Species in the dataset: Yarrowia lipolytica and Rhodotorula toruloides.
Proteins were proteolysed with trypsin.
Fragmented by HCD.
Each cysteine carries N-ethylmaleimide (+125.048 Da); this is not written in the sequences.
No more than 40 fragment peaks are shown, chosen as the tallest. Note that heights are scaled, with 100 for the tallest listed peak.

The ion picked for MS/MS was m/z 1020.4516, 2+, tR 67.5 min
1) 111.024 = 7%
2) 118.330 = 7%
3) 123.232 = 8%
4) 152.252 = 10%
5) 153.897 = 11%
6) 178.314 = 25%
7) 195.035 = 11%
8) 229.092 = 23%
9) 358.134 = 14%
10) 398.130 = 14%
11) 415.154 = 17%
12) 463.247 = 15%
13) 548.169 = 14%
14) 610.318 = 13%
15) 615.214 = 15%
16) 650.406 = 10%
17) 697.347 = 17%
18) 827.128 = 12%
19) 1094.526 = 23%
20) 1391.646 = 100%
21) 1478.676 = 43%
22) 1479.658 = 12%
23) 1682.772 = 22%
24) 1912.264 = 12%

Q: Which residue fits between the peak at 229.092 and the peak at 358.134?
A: Observed difference: 129.042. Matching residue: glutamate (E). Residue mass: 129.043.

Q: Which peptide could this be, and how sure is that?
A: NNEGFSPAEYAYSFSTQK, very strong

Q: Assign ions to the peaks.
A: 229.092: b2, 358.134: b3, 398.130: b4-17, 415.154: b4, 463.247: y4, 610.318: y5, 697.347: y6, 1094.526: y9, 1391.646: y12, 1478.676: y13, 1682.772: y15

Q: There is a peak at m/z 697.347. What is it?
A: At m/z 697.347 the ion is y6, which denotes the last 6 residues (SFSTQK), charge 1+.